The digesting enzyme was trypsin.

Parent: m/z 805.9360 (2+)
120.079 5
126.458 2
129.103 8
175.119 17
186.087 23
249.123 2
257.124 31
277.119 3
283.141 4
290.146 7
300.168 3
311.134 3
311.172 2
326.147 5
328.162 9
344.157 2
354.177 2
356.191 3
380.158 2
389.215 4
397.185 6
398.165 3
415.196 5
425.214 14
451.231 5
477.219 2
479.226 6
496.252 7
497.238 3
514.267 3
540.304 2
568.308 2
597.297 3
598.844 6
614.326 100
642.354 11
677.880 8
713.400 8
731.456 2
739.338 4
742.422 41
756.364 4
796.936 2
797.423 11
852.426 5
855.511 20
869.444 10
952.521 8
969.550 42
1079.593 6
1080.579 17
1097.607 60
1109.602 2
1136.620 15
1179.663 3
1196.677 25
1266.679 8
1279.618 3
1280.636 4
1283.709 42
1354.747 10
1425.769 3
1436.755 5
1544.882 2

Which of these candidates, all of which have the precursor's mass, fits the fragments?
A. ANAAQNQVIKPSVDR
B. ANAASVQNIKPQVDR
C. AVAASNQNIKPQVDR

Option B. Match counts for b and y ions: 14 for A, 24 for B and 12 for C.

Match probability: 99%
What each peak is:
175.119 → y1 +R
290.146 → y2 +D
389.215 → y3 +V
614.326 → y5 +PQ
742.422 → y6 +K
855.511 → y7 +I
969.550 → y8 +N
1097.607 → y9 +Q
1196.677 → y10 +V
598.844 → y10++
1283.709 → y11 +S
642.354 → y11++
1354.747 → y12 +A
677.880 → y12++
1425.769 → y13 +A
713.400 → y13++
186.087 → b2 +AN
257.124 → b3 +A
328.162 → b4 +A
415.196 → b5 +S
514.267 → b6 +V
756.364 → b8 +QN
869.444 → b9 +I
1436.755 → b14
597.297 → y5-NH3
952.521 → y8-NH3
1079.593 → y9-H2O
1080.579 → y9-NH3
540.304 → y9-H2O++
1179.663 → y10-NH3
1266.679 → y11-NH3
311.134 → b4-NH3
397.185 → b5-H2O
398.165 → b5-NH3
496.252 → b6-H2O
497.238 → b6-NH3
739.338 → b8-NH3
852.426 → b9-NH3
300.168 → a4
796.936 → prec-H2O++
797.423 → prec-NH3++
344.157 → internal-NAAS
356.191 → internal-QNI